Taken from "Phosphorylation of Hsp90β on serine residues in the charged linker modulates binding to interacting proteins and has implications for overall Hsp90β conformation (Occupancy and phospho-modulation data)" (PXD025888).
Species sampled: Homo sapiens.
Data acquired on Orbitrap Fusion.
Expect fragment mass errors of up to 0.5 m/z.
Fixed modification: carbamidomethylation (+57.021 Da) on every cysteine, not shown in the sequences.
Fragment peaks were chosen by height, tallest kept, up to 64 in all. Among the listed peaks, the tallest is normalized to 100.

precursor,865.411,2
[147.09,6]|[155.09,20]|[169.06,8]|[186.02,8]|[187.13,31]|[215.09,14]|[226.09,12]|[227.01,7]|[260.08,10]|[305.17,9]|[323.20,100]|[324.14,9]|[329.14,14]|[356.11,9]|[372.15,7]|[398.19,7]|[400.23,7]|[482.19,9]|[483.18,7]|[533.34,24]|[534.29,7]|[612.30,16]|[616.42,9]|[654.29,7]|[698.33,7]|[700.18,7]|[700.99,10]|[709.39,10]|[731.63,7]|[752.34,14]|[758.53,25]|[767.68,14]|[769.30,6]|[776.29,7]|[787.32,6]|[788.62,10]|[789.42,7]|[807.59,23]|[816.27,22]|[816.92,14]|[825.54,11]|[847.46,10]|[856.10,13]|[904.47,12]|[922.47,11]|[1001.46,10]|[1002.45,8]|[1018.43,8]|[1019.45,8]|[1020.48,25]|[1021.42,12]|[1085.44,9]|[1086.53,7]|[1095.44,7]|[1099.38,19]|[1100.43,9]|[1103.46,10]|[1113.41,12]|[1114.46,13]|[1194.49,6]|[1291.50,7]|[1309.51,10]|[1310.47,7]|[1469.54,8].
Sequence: TLNAET[Phospho]PK[Label:13C(6)15N(2)]SS[Phospho]PLPAK[Label:13C(6)15N(2)] (prob. 85%); else TLNAET[Phospho]PK[Label:13C(6)15N(2)]S[Phospho]SPLPAK[Label:13C(6)15N(2)] (prob. 10%)
Positional isomers that this scan does not fully resolve.
Elemental formula: C56[13C]12H118N14[15N]4O29P2; Share of listed intensity explained: 56%; Cleavages seen: 10 of 14; Protein match: 7SK snRNA methylphosphate capping enzyme (MEPCE, Q7L2J0); Precursor neutral mass: 1728.807 Da; Residues the ladder does not order: T1-L2, E5-T6, P7-K8, P11-L12
Fragment matches, taking the likeliest candidate: 323.20 = y3; 187.13 = a2; 1020.48 = y9; 758.53 = y13 2+; 533.34 = y5; 816.27 = prec-H3PO4 2+; 155.09 = y1; 1099.38 = b10-H3PO4; 612.30 = b6-H3PO4; 215.09 = b2; 329.14 = b3; 226.09 = y2; 1021.42 = y9 isotope; 922.47 = y9-H3PO4; 825.54 = y8-H3PO4; 1309.51 = b12-H3PO4; 1103.46 = y10-H3PO4; 709.39 = b7-H3PO4 or y13-H3PO4 2+; 305.17 = y3-H2O; 1100.43 = b10-H3PO4 isotope; 372.15 = a4; 400.23 = b4; 700.18 = y6; 534.29 = y5 isotope; 1310.47 = b12-H3PO4 isotope; 769.30 = y7-H2O; 787.32 = y7